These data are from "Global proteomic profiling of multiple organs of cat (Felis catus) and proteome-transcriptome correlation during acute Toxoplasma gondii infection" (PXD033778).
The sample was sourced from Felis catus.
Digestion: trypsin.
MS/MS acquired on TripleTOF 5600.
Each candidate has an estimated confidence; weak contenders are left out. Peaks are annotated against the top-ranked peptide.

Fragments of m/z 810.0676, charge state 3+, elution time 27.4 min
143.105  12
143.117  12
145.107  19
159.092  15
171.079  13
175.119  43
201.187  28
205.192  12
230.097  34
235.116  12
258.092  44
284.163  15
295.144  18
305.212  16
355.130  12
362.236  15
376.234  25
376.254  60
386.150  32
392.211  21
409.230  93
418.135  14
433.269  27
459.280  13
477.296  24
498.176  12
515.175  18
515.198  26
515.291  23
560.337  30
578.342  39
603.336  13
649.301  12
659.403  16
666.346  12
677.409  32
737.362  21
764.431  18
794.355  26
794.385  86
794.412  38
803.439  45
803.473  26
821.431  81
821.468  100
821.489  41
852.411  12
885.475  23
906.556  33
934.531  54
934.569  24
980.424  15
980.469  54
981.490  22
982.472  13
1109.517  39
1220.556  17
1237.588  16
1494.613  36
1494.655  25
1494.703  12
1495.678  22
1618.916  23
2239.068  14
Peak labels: 159.092 imm. W | 175.119 y1 | 230.097 int. PC[Carbamidomethyl]-CO | 235.116 int. PH | 258.092 int. PC[Carbamidomethyl] | 305.212 cleaved tag | 376.254 b1 | 386.150 int. PC[Carbamidomethyl]Q | 392.211 y3-NH3 | 409.230 y3 | 459.280 b2-H2O | 477.296 b2 | 560.337 b3-H2O | 578.342 b3 | 649.301 y5-NH3 | 659.403 b4-H2O | 677.409 b4 | 737.362 y6 | 764.431 b5 | 794.385 y7 | 821.468 b6 | 906.556 a7 | 934.569 b7 | 980.469 y8 | 1109.517 y9 | 1220.556 y10-NH3 | 1237.588 y10 | 1494.655 y12
Rank 1: [iTRAQ8plex]-ATTVSGIPC[Carbamidomethyl]QEWGAQEPHR
Confidence: 99%
Other possibilities: none
Modified residues: an iTRAQ 8-plex tag on the N-terminus and carbamidomethylation on C9
Theoretical neutral mass: 2427.1908 Da
Cleavages seen: 14 of 18
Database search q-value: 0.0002
Species: Felis catus
Order taken from the database: P8-C9, A14-E16, P17-H18